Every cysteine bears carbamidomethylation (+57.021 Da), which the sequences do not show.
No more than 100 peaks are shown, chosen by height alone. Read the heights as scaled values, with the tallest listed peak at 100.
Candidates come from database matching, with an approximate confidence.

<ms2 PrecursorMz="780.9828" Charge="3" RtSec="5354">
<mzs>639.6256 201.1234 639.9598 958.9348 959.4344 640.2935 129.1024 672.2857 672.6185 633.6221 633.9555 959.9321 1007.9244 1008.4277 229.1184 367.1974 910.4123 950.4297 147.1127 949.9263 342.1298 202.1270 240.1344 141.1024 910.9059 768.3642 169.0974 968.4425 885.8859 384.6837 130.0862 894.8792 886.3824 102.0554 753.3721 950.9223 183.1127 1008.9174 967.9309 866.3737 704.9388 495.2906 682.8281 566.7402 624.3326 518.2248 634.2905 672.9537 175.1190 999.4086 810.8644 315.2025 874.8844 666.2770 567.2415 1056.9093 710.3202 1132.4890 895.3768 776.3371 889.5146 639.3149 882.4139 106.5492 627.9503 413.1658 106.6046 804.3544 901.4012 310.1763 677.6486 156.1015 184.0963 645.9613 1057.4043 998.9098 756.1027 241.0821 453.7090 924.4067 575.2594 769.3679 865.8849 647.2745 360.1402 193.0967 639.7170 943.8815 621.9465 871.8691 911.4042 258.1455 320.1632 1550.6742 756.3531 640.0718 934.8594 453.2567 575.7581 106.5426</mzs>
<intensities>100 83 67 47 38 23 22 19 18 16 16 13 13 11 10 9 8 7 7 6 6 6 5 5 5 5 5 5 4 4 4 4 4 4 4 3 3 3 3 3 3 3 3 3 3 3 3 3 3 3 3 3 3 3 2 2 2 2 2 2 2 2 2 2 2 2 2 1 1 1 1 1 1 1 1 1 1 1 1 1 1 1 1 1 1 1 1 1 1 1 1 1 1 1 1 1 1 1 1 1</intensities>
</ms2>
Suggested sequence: DLPAQRGEES[Phospho]S[Phospho]EEEEKGYK
Match probability: 0.90
Mods: phosphorylation on S10 and phosphorylation on S11 | Chemical formula: C90H143N25O44P2 | Calculated monoisotopic mass: 2339.9196 Da | Precursor mass error: +3.0 ppm | Share of listed intensity explained: 26% | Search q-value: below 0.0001 | Protein: HIRA-interacting protein 3 (HIRIP3, Q9BW71) | Residues: 150-168 | Taxon: Homo sapiens | Neutral mass: 2339.927 Da | Order not shown by the fragments: D1-L2, P3-E12
Ions assigned: 201.1234 a2, 129.1024 y1-H2O, 1007.9244 y17-H3PO4^2+, 1008.4277 y17-H3PO4^2+ isotope, 229.1184 b2, 367.1974 y3, 147.1127 y1, 202.1270 a2 isotope, 130.0862 y1-NH3, 102.0554 E immonium, 753.3721 y6, 704.9388 y17^3+, 495.2906 y4, 624.3326 y5, 1056.9093 y17^2+, 639.3149 int. PAQRGE, 882.4139 y7, 310.1763 y2, 1057.4043 y17^2+ isotope, 453.2567 int. PAQR

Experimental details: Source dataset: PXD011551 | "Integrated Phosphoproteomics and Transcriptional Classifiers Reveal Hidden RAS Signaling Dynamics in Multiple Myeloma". Sample species: Homo sapiens. Sample conditions: health: multiple myeloma; strain: MM.1S; extract: phosphopeptide enrichment (Fe3+-IMAC). The digesting enzyme was trypsin. Note that the data were acquired on Q Exactive Plus with HCD fragmentation.